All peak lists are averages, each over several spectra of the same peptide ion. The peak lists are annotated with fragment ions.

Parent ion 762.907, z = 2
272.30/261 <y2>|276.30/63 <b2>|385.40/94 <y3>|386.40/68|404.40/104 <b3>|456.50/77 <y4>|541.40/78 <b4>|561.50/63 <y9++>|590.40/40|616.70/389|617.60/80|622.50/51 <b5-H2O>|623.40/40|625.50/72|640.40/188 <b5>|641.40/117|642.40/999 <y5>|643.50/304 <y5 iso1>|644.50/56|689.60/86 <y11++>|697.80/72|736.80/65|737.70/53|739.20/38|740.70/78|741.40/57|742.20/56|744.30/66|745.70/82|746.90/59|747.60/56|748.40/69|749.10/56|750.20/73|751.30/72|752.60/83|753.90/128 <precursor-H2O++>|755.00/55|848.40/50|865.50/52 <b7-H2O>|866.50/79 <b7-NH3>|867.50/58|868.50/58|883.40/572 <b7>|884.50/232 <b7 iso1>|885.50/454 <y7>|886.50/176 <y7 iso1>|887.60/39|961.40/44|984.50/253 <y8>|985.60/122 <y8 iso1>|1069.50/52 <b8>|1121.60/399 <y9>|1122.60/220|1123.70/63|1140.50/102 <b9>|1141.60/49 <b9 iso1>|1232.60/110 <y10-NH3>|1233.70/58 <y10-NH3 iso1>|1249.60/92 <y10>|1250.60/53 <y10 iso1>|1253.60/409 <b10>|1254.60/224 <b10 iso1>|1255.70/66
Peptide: FKQHVQDWAIPR [99%]
Chemical formula: C71H105N21O17; Calculated monoisotopic mass: 1523.7997 Da; Intensity explained: 70%; Cleavages seen: 9 of 11; Protein: L-gulonolactone oxidase (Gulo, P10867); Location: 302-313; Stretches of unproven order: Q6-D7, P11-R12

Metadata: The specimen is from Rattus norvegicus. Fragmentation | CID. The fragment scans are low resolution (about ±0.5 m/z).